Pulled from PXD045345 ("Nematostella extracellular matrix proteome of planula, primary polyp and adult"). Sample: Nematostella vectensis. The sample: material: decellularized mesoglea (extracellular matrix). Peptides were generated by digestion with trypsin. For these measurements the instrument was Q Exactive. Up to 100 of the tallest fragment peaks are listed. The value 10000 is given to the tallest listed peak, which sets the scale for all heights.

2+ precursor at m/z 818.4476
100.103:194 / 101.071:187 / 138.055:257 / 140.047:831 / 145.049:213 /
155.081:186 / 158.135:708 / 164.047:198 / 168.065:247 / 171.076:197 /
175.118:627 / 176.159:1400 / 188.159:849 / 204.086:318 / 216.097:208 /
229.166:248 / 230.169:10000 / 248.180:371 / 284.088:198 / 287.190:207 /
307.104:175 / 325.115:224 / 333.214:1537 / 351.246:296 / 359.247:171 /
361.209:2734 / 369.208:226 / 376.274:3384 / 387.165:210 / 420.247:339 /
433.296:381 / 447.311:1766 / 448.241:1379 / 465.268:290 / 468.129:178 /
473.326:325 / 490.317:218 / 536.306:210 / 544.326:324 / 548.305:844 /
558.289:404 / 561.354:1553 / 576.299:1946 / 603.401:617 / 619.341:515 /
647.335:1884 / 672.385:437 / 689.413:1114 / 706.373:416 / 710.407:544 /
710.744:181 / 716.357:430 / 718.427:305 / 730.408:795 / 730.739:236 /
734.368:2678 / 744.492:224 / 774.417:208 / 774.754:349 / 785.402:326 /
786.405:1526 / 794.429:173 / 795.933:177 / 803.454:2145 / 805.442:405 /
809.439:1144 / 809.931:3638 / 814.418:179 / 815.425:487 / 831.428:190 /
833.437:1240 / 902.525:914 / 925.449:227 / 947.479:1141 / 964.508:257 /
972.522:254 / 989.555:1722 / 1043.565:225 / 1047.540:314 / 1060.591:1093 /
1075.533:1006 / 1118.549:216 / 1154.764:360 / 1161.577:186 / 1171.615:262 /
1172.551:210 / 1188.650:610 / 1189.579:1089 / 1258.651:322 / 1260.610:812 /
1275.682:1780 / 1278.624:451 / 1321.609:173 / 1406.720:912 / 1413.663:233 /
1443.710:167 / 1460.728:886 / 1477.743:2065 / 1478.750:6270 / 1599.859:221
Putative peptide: (tmt)-MSQASVNQNAK(tmt)
Confidence: 0.99
Close rivals: none close
Modifications: a TMT 6/10/11-plex tag on the N-terminus and a TMT 6/10/11-plex tag on K11
Elemental formula: C62[13C]8H120N18[15N]2O22S
Cleavages seen: 10 of 10
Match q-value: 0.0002
Order not fixed by the main ion series: none
Identified fragments:
- y1+, 376.27
- y2+, 447.31
- y3+, 561.35
- y4+, 689.41
- y5+, 803.45
- y6+, 902.53
- y7+, 989.56
- y8+, 1060.59
- y9+, 1188.65
- y10+, 1275.68
- b1+, 361.21
- b2+, 448.24
- b3+, 576.30
- b4+, 647.34
- b5+, 734.37
- b6+, 833.44
- b7+, 947.48
- b8+, 1075.53
- b9+, 1189.58
- b10+, 1260.61
- y1-NH3+, 359.25
- y3-NH3+, 544.33
- y4-NH3+, 672.39
- y7-NH3+, 972.52
- y8-NH3+, 1043.57
- y9-NH3+, 1171.62
- y10-NH3+, 1258.65
- b3-H2O+, 558.29
- b5-H2O+, 716.36
- b6-H2O+, 815.43
- b9-NH3+, 1172.55
- a1+, 333.21
- a2+, 420.25
- a3+, 548.31
- a4+, 619.34
- a5+, 706.37
- a6+, 805.44
- a8+, 1047.54
- a9+, 1161.58
- p-H2O++, 809.44
- p-NH3++, 809.93
- SQ internal, 216.10
- imm(Q), 101.07
- tag ion, 230.17